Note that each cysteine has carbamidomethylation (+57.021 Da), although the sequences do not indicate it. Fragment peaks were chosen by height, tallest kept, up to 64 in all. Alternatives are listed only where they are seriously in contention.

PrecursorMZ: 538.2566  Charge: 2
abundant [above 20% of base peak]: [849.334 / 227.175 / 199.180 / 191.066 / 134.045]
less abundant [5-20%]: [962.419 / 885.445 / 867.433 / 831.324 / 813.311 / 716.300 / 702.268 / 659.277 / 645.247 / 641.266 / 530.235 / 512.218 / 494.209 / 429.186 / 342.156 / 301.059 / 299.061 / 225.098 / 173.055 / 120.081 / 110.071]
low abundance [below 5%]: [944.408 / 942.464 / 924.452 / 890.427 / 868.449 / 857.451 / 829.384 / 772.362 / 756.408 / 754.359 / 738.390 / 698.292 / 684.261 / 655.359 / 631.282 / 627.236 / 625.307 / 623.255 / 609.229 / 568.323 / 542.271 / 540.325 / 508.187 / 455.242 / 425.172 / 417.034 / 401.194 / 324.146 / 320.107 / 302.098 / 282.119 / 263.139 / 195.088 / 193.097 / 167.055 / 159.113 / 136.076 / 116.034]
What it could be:
  LLFGHSTEGD [almost certain]
Mods: none; Calculated monoisotopic mass: 1074.4982 Da; Intensity explained: 76%; Bond coverage: 9 of 9; Neutral mass: 1074.499 Da
Peak annotations:
ion	m/z
y1	134.045
y2	191.066
y3	320.107
y5	508.187
y6	645.247
y7	702.268
y8	849.334
y8²⁺	425.172
y9	962.419
b2	227.175
b5	568.323
b6	655.359
b7	756.408
b8	885.445
b9	942.464
y1-H2O	116.034
y2-H2O	173.055
y3-H2O	302.098
y6-H2O	627.236
y7-H2O	684.261
y8-H2O	831.324
y9-H2O	944.408
b7-H2O	738.390
b8-H2O	867.433
b9-H2O	924.452
a2	199.180
a5	540.325
a8	857.451
int(GH)	195.088
int(HS)	225.098
int(GHS)	282.119
int(FGH)	342.156
int(FGHS)	429.186
int(LFGH)	455.242
imm(H)	110.071
imm(F)	120.081

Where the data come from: Sampled organism(s): Homo sapiens. Precursors were fragmented using HCD.